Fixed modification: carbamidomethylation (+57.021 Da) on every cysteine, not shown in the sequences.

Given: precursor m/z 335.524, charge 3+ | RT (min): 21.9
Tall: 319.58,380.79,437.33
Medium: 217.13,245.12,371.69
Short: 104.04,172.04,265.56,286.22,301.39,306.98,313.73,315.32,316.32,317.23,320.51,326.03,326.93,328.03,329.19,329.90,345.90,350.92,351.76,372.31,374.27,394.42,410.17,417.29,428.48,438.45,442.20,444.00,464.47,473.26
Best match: MLETLNRK, 99%
Modified residues: none | Molecular formula: C42H77N13O13S | Theoretical neutral mass: 1003.5485 Da | Explained intensity: 65% | Backbone bonds with an ion: 5 of 7 | Protein: Aspartate-semialdehyde dehydrogenase (asd, A0A0H3KGC8) | Residues: 17-24 | Precursor neutral mass: 1003.550 Da | Residues whose order the peaks leave open: T4-L5, R7-K8
Peaks accounted for:
y7^2: 437.33
y6^2: 380.79
a2: 217.13
y6-18^2: 371.69
b2: 245.12
y5^2: 316.32
b3: 374.27
b6^2: 351.76
y3: 417.29

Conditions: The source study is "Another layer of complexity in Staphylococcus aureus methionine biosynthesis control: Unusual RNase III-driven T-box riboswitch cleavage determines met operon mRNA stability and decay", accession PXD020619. Sample from Staphylococcus aureus subsp. aureus str. Newman. Enzyme used for proteolysis: trypsin. Fragmentation | CID. Expect fragment mass errors of up to 0.5 m/z.